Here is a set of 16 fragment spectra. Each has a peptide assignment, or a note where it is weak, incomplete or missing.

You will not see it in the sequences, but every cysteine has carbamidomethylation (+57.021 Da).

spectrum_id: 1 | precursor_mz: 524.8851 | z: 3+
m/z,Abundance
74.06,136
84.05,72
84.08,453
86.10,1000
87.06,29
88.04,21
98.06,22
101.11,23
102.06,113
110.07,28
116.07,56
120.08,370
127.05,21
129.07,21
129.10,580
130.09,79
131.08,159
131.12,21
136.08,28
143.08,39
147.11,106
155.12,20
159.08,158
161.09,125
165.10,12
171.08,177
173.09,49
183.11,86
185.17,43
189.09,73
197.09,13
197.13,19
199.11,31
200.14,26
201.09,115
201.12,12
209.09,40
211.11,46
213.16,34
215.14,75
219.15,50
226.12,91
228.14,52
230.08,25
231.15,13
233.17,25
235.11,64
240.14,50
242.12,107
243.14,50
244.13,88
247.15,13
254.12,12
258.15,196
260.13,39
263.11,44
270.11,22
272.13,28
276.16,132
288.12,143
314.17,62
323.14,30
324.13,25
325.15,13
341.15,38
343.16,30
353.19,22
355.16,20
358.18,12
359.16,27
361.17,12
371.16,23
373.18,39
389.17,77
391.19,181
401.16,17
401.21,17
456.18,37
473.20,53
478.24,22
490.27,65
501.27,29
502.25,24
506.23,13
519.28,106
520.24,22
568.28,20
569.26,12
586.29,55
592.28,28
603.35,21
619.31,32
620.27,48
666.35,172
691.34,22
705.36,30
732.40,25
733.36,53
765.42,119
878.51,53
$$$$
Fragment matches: none made
Top hit: no confident match

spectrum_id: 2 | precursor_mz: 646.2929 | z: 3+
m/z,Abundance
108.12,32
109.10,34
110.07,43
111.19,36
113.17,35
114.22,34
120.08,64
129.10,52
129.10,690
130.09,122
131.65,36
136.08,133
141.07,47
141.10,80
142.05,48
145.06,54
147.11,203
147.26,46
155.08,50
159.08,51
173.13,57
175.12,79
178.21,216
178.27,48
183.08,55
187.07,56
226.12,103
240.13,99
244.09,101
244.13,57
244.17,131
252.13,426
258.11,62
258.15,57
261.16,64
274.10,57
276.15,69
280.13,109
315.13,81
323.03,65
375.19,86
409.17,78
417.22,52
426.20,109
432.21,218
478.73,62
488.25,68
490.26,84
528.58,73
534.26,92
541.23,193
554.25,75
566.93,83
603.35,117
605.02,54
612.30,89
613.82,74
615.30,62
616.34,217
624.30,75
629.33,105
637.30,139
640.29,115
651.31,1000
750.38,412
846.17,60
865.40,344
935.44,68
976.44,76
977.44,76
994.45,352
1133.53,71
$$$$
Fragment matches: none made
Top hit: none found

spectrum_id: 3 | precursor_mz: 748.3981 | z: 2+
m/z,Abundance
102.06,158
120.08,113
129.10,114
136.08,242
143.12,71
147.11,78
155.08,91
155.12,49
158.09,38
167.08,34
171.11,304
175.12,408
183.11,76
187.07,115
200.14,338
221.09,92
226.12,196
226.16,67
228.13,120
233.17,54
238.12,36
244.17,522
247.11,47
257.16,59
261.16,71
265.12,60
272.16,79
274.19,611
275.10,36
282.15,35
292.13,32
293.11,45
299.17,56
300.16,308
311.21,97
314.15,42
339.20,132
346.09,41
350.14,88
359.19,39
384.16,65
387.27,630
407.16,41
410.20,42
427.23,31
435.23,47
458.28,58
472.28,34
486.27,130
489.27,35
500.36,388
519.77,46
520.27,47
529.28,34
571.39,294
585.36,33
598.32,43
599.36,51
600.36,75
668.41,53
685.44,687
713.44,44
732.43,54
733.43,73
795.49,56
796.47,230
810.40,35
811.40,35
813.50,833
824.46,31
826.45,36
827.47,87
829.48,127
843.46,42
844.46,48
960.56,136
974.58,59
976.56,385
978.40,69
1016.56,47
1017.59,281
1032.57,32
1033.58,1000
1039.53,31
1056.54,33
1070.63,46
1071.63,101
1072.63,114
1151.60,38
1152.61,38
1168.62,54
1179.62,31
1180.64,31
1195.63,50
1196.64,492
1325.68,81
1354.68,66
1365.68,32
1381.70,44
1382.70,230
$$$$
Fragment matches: none made
Top hit: unknown

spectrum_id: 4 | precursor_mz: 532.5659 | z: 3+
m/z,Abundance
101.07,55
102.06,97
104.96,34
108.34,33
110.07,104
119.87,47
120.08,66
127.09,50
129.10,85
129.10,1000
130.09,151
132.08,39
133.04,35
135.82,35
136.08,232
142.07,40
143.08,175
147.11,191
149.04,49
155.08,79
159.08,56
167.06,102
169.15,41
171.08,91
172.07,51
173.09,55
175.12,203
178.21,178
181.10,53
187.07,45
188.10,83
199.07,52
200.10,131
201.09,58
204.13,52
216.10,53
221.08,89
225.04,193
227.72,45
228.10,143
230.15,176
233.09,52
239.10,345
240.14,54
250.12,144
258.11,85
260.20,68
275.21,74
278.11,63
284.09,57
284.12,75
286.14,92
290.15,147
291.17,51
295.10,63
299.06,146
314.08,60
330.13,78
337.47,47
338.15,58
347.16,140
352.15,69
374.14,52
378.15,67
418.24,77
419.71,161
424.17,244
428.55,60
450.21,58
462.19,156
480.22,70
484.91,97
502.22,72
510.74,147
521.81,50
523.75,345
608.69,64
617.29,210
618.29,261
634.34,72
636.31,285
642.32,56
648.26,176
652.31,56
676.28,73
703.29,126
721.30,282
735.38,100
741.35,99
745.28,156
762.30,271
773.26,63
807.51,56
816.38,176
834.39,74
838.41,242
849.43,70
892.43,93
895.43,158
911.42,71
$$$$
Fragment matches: none made
Top hit: unidentified

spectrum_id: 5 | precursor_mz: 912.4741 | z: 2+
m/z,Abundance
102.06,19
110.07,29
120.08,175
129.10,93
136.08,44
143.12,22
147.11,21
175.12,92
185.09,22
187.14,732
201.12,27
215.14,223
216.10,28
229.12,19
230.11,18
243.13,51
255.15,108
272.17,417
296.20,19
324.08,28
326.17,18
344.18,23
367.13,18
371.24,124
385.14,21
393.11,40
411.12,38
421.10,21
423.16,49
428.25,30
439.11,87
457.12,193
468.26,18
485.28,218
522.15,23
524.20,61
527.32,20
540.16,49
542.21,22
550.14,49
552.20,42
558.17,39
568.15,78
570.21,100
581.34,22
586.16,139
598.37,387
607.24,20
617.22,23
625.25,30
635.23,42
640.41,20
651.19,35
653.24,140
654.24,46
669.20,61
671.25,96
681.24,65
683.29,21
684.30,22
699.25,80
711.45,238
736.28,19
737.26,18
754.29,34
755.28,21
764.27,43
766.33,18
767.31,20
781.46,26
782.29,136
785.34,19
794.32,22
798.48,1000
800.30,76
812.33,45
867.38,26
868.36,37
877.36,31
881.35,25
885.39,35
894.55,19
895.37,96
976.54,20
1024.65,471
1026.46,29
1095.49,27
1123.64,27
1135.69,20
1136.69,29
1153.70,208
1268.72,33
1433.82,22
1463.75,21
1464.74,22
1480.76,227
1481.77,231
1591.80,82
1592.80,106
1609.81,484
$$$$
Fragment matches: none made
Top hit: unidentified

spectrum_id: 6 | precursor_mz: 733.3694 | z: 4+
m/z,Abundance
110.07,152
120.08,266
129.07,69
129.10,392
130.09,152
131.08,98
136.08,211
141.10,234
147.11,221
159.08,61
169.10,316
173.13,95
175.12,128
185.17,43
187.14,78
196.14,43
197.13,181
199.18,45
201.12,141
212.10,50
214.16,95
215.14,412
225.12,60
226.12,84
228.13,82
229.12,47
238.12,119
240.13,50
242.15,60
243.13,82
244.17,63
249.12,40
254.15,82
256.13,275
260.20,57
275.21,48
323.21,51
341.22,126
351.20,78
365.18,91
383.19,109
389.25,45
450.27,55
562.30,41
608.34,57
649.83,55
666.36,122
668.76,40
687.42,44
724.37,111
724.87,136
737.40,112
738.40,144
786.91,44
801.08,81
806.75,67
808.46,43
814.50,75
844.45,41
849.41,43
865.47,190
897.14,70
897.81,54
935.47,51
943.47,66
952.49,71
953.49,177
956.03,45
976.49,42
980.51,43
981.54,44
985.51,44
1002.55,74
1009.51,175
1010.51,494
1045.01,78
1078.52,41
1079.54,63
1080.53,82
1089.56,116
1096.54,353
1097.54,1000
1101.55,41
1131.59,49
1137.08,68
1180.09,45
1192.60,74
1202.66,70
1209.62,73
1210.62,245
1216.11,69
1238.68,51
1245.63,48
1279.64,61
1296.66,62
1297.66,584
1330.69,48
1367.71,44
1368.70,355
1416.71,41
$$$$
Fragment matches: none made
Top hit: unassigned

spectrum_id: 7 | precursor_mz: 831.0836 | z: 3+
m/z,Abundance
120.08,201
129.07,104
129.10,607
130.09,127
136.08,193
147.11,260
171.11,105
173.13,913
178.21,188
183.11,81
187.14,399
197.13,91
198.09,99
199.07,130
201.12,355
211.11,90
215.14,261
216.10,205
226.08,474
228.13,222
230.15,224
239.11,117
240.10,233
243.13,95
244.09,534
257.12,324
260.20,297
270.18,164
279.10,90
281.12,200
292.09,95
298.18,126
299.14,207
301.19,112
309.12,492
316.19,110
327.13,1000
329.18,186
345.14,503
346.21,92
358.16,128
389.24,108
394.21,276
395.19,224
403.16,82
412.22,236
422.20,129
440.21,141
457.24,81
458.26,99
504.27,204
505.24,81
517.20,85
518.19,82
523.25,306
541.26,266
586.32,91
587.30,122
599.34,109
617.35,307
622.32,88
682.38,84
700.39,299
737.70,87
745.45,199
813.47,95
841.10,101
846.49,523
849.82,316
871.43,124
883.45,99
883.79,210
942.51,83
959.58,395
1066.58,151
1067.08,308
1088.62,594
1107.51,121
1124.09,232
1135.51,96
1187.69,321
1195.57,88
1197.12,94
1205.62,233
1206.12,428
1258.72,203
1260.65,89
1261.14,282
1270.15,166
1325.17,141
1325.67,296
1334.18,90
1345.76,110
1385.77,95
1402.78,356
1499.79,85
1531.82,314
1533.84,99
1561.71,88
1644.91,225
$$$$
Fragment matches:
mz,ion
147.11,y1 +K
260.20,y2 +I
389.24,y3 +E
504.27,y4 +D
617.35,y5 +L
745.45,y6 +K
846.49,y7 +T
959.58,y8 +I
1088.62,y9 +E
1187.69,y10 +V
1258.72,y11 +A
1345.76,y12 +S
1402.78,y13 +G
1531.82,y14 +E
1644.91,y15 +L
682.38,y19^3
279.10,b2 +YD
129.10,y1-18
130.09,y1-17
599.34,y5-18
1385.77,y13-17
198.09,internal GSA-18
216.10,internal GSA
345.14,internal EGSA
358.16,internal LDE
458.26,internal TKLD
136.08,imm. Y
Top hit: YDS[+79.9663]NGTKLEGSAVEITKLDEIK isolated at M+1 (prob. 0.70) / YDSNGT[+79.9663]KLEGSAVEITKLDEIK isolated at M+1 (prob. 0.30)
The site of the modification is ambiguous.

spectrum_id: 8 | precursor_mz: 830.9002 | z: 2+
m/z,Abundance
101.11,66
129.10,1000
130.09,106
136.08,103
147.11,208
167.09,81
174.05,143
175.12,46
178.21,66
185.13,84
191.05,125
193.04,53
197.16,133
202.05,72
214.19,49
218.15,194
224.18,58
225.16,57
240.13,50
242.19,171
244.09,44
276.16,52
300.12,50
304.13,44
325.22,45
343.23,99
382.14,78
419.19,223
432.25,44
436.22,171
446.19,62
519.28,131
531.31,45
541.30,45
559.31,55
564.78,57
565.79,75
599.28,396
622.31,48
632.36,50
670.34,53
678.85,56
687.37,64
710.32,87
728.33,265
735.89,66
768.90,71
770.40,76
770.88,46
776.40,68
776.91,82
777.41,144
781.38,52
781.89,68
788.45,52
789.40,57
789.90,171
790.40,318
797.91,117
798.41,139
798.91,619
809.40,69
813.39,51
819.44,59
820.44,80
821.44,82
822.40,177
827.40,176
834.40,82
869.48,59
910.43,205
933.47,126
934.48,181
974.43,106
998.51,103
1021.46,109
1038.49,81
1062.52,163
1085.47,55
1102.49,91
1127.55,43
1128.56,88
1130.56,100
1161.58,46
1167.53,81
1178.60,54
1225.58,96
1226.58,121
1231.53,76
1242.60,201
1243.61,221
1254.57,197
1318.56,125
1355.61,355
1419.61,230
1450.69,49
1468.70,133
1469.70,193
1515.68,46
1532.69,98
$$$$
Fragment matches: none made
Top hit: unidentified

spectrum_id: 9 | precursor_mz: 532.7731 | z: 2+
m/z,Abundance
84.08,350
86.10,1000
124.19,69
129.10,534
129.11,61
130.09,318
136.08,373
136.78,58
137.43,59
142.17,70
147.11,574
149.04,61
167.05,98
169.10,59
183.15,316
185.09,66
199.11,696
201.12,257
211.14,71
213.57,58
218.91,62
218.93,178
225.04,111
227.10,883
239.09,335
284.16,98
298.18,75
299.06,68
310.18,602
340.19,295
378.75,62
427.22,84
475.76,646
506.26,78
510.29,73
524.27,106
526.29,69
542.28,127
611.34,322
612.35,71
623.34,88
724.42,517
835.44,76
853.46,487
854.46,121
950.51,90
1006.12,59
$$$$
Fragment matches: none made
Top hit: unidentified

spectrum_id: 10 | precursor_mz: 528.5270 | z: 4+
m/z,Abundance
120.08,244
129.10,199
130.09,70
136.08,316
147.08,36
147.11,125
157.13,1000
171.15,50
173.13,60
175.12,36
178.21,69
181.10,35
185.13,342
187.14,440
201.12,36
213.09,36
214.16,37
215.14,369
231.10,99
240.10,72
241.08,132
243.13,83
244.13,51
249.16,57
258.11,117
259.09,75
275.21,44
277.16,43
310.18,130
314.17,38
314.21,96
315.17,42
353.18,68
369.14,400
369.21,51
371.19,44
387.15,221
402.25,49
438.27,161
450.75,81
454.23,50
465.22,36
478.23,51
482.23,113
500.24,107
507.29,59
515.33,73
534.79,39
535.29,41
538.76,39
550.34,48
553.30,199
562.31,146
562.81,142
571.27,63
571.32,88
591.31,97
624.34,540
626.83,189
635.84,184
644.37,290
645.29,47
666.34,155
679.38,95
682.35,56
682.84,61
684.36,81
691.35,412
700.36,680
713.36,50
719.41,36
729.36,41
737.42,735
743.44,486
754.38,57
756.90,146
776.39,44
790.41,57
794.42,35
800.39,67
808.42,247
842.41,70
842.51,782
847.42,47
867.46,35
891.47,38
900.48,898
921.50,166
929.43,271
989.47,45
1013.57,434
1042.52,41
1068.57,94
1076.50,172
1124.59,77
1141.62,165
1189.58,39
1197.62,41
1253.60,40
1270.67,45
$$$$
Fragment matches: none made
Top hit: none found

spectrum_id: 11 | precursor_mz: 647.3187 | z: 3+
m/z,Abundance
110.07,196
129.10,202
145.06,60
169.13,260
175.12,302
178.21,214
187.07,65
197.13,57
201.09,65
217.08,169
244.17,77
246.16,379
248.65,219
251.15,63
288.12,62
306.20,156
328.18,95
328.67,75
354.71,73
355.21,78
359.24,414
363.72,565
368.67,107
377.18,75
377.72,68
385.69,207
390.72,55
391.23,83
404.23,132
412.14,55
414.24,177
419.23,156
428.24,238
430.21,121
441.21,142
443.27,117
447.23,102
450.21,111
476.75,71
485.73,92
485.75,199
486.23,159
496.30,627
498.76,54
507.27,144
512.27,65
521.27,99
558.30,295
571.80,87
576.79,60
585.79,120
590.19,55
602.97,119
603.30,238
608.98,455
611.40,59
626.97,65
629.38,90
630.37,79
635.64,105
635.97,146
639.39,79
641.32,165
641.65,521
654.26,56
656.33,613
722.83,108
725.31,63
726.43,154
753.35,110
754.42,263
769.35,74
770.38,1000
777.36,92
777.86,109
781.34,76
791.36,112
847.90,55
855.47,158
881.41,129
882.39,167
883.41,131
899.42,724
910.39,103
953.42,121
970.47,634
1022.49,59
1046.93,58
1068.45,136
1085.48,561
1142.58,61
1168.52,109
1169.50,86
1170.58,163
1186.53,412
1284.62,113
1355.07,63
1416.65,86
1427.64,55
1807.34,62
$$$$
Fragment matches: none made
Top hit: unassigned

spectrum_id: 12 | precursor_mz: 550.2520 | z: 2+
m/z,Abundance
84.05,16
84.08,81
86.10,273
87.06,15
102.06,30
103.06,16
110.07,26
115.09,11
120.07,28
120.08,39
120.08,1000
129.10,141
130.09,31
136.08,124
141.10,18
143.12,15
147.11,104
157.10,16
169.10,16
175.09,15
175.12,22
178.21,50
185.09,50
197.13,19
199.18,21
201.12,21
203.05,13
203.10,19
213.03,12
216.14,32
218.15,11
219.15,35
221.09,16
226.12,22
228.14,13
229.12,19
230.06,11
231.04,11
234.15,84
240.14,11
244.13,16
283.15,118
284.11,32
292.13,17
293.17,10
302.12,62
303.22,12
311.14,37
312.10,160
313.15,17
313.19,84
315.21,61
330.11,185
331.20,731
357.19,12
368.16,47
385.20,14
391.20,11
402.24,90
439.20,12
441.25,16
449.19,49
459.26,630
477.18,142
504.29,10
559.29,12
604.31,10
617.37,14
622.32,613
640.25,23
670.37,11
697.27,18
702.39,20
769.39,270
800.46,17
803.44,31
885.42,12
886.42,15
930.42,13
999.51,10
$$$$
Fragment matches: none made
Top hit: unknown

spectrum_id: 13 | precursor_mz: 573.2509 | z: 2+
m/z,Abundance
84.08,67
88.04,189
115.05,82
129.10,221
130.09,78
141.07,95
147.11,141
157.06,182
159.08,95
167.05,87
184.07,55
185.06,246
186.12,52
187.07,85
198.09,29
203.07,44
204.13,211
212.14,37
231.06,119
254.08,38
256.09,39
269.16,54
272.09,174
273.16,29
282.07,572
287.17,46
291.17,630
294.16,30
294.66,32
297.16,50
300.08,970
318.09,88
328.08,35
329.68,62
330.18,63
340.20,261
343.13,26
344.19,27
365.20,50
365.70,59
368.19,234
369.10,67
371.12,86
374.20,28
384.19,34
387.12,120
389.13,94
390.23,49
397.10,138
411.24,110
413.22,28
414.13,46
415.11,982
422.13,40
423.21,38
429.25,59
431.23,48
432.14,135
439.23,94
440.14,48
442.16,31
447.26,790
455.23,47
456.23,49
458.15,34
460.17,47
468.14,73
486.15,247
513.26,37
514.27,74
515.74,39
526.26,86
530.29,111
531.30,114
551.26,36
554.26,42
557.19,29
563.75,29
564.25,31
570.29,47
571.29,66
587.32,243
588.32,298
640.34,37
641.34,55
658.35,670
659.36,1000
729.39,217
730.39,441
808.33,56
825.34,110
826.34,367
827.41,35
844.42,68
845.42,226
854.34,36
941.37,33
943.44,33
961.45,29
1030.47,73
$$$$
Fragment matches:
mz,ion
147.11,y1 +K
204.13,y2 +G
291.17,y3 +S
390.23,y4 +V
447.26,y5 +G
129.10,y1-18
130.09,y1-17
186.12,y2-18
273.16,y3-18
429.25,y5-18
157.06,b2-98
564.25,precursor-18^2
84.08,imm. K-17
Top hit: S[+79.9663]SGRGSSGVSGK (prob. 0.55) / SS[+79.9663]GRGSSGVSGK (prob. 0.30) / SSGRGSS[+79.9663]GVSGK (prob. 0.10) / SSGRGS[+79.9663]SGVSGK (prob. 0.05)
The site of the modification is ambiguous.

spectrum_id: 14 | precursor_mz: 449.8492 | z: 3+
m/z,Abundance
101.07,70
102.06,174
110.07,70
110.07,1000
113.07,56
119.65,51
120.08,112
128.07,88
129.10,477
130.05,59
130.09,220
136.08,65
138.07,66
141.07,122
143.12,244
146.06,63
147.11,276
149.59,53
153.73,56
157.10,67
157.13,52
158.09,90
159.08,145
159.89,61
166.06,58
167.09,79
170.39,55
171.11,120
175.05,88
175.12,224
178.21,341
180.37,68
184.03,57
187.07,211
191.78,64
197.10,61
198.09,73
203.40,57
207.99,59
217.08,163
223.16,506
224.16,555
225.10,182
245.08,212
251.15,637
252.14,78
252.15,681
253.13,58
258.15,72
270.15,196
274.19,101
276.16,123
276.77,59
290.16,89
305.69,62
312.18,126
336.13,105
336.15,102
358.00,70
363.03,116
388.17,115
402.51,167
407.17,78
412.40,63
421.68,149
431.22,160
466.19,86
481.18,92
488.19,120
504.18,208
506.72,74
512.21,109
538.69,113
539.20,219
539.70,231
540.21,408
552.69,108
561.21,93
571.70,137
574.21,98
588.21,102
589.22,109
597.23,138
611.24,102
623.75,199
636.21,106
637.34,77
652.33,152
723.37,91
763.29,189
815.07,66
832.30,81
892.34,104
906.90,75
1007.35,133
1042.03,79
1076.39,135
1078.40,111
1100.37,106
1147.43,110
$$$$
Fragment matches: none made
Top hit: unidentified

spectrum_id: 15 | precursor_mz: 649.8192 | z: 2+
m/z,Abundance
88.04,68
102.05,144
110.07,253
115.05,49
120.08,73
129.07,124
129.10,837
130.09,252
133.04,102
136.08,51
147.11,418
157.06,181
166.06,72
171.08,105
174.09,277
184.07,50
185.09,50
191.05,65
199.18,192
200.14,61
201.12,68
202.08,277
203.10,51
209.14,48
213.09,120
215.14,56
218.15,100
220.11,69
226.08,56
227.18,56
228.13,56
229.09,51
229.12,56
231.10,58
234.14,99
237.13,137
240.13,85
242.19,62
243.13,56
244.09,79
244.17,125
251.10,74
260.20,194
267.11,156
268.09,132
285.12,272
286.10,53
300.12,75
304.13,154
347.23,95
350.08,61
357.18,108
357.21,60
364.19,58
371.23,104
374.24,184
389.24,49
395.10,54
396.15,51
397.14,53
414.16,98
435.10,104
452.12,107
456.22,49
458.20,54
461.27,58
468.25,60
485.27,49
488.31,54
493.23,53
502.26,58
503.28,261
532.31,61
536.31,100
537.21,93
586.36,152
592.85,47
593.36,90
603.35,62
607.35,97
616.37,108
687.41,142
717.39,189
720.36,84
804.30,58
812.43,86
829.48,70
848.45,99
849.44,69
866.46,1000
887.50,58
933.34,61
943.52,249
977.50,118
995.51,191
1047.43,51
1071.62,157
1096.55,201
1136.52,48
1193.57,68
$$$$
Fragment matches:
mz,ion
147.11,y1 +K
260.20,y2 +L
374.24,y3 +N
157.06,b1 +[+42.0106]-N
304.13,b2 +F
129.10,y1-18
130.09,y1-17
242.19,y2-18
357.21,y3-17
977.50,y8-18
129.07,a1
120.08,imm. F
Top hit: [+42.0106]-NFIN[+0.9840]LIS[+79.9663]NLK (prob. 0.80) / [+42.0106]-NFINLIS[+79.9663]NLK isolated at M+1 (prob. 0.10) / [+42.0106]-NFINLIS[+79.9663]N[+0.9840]LK (prob. 0.05)

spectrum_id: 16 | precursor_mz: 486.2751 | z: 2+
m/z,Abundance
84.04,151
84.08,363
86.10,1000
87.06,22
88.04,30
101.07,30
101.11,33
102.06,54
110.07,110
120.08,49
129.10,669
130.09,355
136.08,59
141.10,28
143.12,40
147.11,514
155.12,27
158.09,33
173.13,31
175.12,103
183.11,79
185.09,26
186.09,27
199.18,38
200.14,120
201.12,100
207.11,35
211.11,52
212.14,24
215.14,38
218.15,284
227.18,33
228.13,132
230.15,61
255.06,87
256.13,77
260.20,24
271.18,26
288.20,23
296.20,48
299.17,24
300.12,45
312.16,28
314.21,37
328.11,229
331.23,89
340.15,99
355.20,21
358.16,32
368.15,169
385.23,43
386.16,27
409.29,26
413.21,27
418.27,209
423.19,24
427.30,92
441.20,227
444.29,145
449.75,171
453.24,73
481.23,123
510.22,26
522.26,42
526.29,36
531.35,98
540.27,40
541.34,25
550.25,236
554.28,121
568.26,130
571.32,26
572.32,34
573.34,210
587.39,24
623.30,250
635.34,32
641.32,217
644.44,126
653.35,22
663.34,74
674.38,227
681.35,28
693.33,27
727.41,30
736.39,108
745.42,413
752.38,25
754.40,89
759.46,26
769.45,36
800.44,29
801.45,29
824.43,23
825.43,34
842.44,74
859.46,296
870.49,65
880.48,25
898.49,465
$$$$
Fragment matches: none made
Top hit: no reliable match

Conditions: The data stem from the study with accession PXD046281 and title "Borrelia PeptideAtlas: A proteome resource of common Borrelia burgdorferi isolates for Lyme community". Species sampled: Borreliella burgdorferi. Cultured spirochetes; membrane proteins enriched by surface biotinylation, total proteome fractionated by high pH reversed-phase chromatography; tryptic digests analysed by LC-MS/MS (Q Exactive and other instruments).